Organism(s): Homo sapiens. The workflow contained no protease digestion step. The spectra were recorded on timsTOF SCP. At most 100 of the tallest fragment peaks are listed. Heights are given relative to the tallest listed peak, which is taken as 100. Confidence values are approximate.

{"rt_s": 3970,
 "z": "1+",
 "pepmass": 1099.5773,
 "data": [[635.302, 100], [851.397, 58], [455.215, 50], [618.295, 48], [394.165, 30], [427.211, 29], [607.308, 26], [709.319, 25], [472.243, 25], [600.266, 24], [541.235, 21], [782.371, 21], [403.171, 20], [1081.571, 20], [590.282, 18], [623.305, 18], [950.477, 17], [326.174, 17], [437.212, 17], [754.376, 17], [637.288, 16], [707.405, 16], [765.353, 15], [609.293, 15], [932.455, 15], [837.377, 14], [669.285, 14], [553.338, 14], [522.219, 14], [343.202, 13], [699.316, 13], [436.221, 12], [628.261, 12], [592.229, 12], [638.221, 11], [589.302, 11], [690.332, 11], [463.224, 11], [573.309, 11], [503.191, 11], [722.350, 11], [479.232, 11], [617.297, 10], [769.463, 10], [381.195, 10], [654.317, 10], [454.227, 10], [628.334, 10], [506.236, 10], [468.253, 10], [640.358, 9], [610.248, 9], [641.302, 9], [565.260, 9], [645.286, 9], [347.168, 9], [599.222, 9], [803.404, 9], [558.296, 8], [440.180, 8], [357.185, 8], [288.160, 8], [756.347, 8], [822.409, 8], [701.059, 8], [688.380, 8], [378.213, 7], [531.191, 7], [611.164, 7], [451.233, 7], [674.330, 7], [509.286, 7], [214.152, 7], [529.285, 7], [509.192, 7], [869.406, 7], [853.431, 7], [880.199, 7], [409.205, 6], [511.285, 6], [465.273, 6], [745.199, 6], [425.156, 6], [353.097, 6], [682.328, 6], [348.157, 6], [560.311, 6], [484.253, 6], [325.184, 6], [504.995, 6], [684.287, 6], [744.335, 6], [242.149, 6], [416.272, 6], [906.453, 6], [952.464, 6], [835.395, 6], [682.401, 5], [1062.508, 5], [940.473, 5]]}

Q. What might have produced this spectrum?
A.
- QITEYFSVL (confidence 99%)

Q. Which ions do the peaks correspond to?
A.
465.27: y4
628.33: y5 +Y
242.15: b2 +QI
343.20: b3 +T
472.24: b4 +E
635.30: b5 +Y
782.37: b6 +F
869.41: b7 +S
454.23: b4-18
455.22: b4-17
617.30: b5-18
765.35: b6-17
851.40: b7-18
950.48: b8-18
214.15: a2
607.31: a5
754.38: a6
1081.57: precursor-18
394.17: internal TEY
440.18: internal EYF
541.24: internal TEYF

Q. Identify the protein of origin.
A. CCR4-NOT transcription complex subunit 11 (CNOT11, Q9UKZ1), residues 390 to 398.